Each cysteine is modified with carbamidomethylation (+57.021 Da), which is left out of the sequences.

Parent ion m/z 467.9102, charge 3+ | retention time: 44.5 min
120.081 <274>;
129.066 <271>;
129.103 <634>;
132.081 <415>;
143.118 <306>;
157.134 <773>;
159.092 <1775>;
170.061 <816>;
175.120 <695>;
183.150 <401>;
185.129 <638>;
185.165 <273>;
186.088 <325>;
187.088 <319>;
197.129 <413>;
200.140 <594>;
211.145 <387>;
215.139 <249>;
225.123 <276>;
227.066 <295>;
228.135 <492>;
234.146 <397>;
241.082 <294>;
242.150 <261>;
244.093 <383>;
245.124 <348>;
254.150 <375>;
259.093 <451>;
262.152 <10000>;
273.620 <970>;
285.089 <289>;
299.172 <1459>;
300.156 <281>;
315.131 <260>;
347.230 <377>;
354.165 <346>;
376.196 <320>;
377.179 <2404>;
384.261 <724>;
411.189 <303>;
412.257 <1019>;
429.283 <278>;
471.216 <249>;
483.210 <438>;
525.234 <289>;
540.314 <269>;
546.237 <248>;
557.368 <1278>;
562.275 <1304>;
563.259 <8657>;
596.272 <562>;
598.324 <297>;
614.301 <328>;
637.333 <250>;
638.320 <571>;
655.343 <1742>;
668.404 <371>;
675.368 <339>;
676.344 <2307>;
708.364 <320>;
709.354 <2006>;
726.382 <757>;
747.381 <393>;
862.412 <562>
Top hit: IANIQDAIWN(deam)SR (very high, 99%)
Precursor mass error: +2.8 ppm | Intensity explained: 74% | Cleavages seen: 10 of 11 | From protein: Toll-like receptor 5 (TLR5, O60602) | Protein positions: 741-752 | Species: Homo sapiens | Order not shown by the fragments: I1-A2
Marked peaks: 157.134 a(2), 159.092 W immonium, 175.120 y(1), 185.129 b(2), 186.088 AN internal, 200.140 NI-CO internal, 228.135 NI internal, 242.150 IQ internal, 244.093 QD internal, 245.124 y(2)-NH3, 262.152 y(2), 273.620 y(4)-NH3(2+), 299.172 b(3), 300.156 DAI internal, 315.131 QDA internal, 377.179 y(3), 384.261 a(4), 412.257 b(4), 540.314 b(5), 546.237 y(4)-NH3, 563.259 y(4), 637.333 b(6)-H2O, 638.320 b(6)-NH3, 655.343 b(6), 676.344 y(5), 708.364 b(7)-H2O, 709.354 b(7)-NH3, 726.382 b(7), 747.381 y(6), 862.412 y(7)

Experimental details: Sample species: Homo sapiens. The proteins had been digested by trypsin. Fragmentation: HCD.